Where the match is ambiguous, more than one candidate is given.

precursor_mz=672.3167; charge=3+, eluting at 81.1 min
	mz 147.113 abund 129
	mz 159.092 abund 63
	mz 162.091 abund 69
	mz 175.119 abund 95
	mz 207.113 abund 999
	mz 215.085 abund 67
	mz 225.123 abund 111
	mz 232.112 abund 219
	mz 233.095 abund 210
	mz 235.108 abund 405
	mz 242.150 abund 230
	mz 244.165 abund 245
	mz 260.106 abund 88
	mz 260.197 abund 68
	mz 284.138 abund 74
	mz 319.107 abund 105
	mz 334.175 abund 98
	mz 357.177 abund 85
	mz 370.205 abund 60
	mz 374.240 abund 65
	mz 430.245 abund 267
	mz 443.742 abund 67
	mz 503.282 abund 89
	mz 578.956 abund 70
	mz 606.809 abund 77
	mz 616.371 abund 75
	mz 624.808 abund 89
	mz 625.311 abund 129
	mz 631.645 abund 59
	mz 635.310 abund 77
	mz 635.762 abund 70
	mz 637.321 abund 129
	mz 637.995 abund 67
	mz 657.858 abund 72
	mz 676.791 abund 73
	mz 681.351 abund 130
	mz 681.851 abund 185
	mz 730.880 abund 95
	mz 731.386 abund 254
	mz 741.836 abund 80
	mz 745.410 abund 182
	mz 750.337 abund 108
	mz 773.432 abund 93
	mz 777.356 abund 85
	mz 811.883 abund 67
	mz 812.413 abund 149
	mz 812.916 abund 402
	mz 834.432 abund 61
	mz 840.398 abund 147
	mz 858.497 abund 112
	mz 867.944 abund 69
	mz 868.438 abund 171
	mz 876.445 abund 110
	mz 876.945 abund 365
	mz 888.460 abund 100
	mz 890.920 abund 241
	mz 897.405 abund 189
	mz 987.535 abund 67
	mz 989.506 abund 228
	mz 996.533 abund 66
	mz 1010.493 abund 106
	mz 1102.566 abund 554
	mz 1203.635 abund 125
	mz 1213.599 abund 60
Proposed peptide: SFTGC[+57.0215]MQTLTDSQKPWK
Reliability: confident, 99%
Formula: C87H135N23O28S2; Precursor error: -0.3 ppm; Share of listed intensity explained: 31%; Taxon: Nematostella vectensis; Precursor neutral mass: 2013.928 Da; Stretches of unproven order: S1-F2, C5-Q7, T8-L9, S12-K14, P15-W16
Peak labels:
	mz 147.113 abund 129 [y1]
	mz 159.092 abund 63 [immonium W]
	mz 162.091 abund 69 [?]
	mz 175.119 abund 95 [?]
	mz 207.113 abund 999 [a2]
	mz 215.085 abund 67 [?]
	mz 225.123 abund 111 [?]
	mz 232.112 abund 219 [?]
	mz 233.095 abund 210 [?]
	mz 235.108 abund 405 [b2]
	mz 242.150 abund 230 [?]
	mz 244.165 abund 245 [?]
	mz 260.106 abund 88 [?]
	mz 260.197 abund 68 [?]
	mz 284.138 abund 74 [?]
	mz 319.107 abund 105 [TGC[+57.0215] internal]
	mz 334.175 abund 98 [?]
	mz 357.177 abund 85 [?]
	mz 370.205 abund 60 [?]
	mz 374.240 abund 65 [?]
	mz 430.245 abund 267 [y3]
	mz 443.742 abund 67 [?]
	mz 503.282 abund 89 [?]
	mz 578.956 abund 70 [?]
	mz 606.809 abund 77 [?]
	mz 616.371 abund 75 [?]
	mz 624.808 abund 89 [?]
	mz 625.311 abund 129 [?]
	mz 631.645 abund 59 [?]
	mz 635.310 abund 77 [?]
	mz 635.762 abund 70 [?]
	mz 637.321 abund 129 [?]
	mz 637.995 abund 67 [?]
	mz 657.858 abund 72 [?]
	mz 676.791 abund 73 [?]
	mz 681.351 abund 130 [?]
	mz 681.851 abund 185 [?]
	mz 730.880 abund 95 [?]
	mz 731.386 abund 254 [?]
	mz 741.836 abund 80 [?]
	mz 745.410 abund 182 [?]
	mz 750.337 abund 108 [?]
	mz 773.432 abund 93 [y6]
	mz 777.356 abund 85 [?]
	mz 811.883 abund 67 [y13++]
	mz 812.413 abund 149 [?]
	mz 812.916 abund 402 [?]
	mz 834.432 abund 61 [?]
	mz 840.398 abund 147 [y14++]
	mz 858.497 abund 112 [?]
	mz 867.944 abund 69 [?]
	mz 868.438 abund 171 [?]
	mz 876.445 abund 110 [?]
	mz 876.945 abund 365 [?]
	mz 888.460 abund 100 [y7]
	mz 890.920 abund 241 [y15++]
	mz 897.405 abund 189 [?]
	mz 987.535 abund 67 [?]
	mz 989.506 abund 228 [y8]
	mz 996.533 abund 66 [?]
	mz 1010.493 abund 106 [?]
	mz 1102.566 abund 554 [?]
	mz 1203.635 abund 125 [y10]
	mz 1213.599 abund 60 [?]

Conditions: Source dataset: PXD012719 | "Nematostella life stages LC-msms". The sample was sourced from Nematostella vectensis. Proteolysis: trypsin. Mass spectrometer Q Exactive, fragmentation HCD.